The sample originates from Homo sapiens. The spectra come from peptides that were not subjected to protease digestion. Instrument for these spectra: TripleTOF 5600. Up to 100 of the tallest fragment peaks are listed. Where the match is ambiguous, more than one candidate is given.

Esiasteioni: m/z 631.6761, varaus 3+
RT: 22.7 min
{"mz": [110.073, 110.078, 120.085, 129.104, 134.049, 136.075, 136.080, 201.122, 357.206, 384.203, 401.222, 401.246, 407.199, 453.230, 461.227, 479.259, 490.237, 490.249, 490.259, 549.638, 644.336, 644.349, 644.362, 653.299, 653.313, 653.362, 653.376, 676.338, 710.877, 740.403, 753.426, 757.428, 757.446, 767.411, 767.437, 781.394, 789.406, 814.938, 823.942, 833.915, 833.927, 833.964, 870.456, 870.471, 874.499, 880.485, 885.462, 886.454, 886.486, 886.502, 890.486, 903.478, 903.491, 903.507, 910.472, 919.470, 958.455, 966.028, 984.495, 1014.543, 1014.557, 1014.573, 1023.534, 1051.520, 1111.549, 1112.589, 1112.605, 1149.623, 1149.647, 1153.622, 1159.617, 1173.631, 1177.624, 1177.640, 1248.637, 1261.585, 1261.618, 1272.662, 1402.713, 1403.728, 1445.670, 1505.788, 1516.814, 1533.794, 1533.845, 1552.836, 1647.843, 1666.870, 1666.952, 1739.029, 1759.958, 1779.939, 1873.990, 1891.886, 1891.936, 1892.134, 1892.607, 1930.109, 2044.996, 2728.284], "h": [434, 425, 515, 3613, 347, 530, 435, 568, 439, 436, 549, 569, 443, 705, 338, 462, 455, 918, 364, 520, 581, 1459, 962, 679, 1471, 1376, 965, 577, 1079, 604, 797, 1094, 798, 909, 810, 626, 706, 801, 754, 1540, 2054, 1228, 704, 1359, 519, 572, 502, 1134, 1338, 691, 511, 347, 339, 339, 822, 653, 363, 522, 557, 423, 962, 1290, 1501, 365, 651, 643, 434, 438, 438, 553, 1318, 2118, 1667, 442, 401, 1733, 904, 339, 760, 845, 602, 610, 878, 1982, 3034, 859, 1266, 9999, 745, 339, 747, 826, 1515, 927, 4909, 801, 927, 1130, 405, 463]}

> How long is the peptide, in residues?
15 residues.

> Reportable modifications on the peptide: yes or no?
The answer is yes: acetylation on the N-terminus.

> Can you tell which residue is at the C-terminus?
Aspartate, symbol D.

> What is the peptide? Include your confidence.
1. (ac)-ALPFRKDLEKYKDLD (confidence 99%)

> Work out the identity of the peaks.
m/z 490.25: y4
m/z 653.31: y5
m/z 781.39: y6
m/z 1023.53: y8
m/z 1666.87: y13
m/z 833.93: y13²⁺
m/z 1779.94: y14
m/z 890.49: y14²⁺
m/z 870.47: b7
m/z 1112.61: b9
m/z 823.94: b13²⁺
m/z 1759.96: b14
m/z 880.49: b14²⁺
m/z 1248.64: y10-H2O
m/z 757.43: b12-H2O²⁺
m/z 814.94: b13-H2O²⁺
m/z 644.35: PFRKD internal
m/z 136.08: immonium Y

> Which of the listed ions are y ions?
y4, y5, y6, y8, y13 and y14.

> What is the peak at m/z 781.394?
The ion observed at m/z 781.394 is y6. It represents the last 6 residues (KYKDLD), charge 1+.

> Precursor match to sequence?
The deviation from the calculated m/z of 631.6754 is +1.1 ppm.